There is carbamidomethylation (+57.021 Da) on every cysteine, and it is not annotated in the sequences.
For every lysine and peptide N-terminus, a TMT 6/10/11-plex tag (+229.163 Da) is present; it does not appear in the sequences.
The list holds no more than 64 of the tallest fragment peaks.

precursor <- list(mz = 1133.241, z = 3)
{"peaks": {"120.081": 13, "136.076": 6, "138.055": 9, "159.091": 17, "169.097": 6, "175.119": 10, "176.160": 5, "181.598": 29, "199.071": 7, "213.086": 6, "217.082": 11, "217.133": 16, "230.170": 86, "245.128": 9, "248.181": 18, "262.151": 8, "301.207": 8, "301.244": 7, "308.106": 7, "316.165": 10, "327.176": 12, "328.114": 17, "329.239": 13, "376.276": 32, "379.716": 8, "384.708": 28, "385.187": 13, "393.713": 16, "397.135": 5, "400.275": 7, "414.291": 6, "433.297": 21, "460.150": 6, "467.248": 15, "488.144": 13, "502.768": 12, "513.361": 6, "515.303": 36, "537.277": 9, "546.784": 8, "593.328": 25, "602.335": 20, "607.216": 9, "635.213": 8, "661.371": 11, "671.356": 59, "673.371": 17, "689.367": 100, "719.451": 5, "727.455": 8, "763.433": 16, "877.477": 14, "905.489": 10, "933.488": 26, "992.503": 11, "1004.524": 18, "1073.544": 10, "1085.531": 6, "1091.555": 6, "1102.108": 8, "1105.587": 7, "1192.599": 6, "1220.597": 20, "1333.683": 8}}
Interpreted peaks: 120.081: F immonium; 199.071: internal SE-H2O; 213.086: internal PD; 217.082: internal SE; 217.133: internal PF-CO; 230.170: cleaved tag; 245.128: internal PF; 301.244: a1; 308.106: internal CF; 316.165: internal PFA; 328.114: internal PDD; 329.239: b1; 376.276: y1; 400.275: b2; 433.297: y2; 488.144: internal PDDC; 515.303: b3; 593.328: y3; 602.335: b4; 635.213: internal PDDCF; 661.371: a5; 671.356: b5-H2O; 689.367: b5; 763.433: y5; 877.477: y6; 905.489: a7; 933.488: b7; 992.503: y7; 1004.524: b8; 1073.544: b9-H2O; 1091.555: b9; 1105.587: y8; 1192.599: a10; 1220.597: b10; 1333.683: b11
Call: VADSSPFASELLIPDDCFVLDNGLCGK
Est. probability: 99%
Share of listed intensity explained: 69%
Bonds covered: 17 of 26
Protein: Macrophage-capping protein (Capg, Q6AYC4)
Taxon: Rattus norvegicus
Neutral mass: 3396.701 Da
Order not fixed by the main ion series: P6-F7, L12-V19, G23-L24

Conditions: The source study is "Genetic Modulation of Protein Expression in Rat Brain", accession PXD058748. The specimen is from Rattus norvegicus. Proteolysis was carried out with trypsin. Acquisition: HCD on Orbitrap Fusion.